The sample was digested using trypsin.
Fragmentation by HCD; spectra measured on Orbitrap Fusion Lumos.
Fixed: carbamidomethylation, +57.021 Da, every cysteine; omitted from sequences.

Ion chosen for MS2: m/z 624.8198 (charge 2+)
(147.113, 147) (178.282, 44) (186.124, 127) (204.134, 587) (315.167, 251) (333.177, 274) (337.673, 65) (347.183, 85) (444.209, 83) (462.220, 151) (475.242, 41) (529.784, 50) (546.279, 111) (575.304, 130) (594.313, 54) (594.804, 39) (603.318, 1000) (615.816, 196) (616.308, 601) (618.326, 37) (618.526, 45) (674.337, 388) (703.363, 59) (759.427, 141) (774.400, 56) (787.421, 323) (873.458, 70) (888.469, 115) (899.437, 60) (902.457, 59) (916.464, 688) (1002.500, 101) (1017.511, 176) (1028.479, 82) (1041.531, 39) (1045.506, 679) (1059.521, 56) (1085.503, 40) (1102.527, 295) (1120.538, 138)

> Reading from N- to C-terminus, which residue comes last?
Residue: lysine (K).

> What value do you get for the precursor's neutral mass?
Take the m/z, subtract 1.00728, multiply what remains by 2, and you get 1247.625 Da.

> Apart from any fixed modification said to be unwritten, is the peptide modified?
Yep: carbamylation on the N-terminus.

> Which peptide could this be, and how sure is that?
[Carbamyl]-FRQAQLEEGK (prob. 0.90)

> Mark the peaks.
y1	147.113
y2	204.134
y3	333.177
y4	462.220
y5	575.304
y6	703.363
y7	774.400
y8	902.457
y9^2	529.784
b2	347.183
b3	475.242
b4	546.279
b5	674.337
b5^2	337.673
b6	787.421
b7	916.464
b8	1045.506
b9	1102.527
y2-H2O	186.124
y3-H2O	315.167
y4-H2O	444.209
y9-NH3	1041.531
b7-NH3	899.437
b8-NH3	1028.479
b9-NH3	1085.503
a6	759.427
a7	888.469
a8	1017.511
precursor-H2O^2	615.816
precursor-NH3^2	616.308

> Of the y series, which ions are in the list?
y1, y2, y3, y4, y5, y6, y7, y8 and y9.

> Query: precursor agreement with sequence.
A theoretical m/z of 624.8202 puts the error at -0.6 ppm.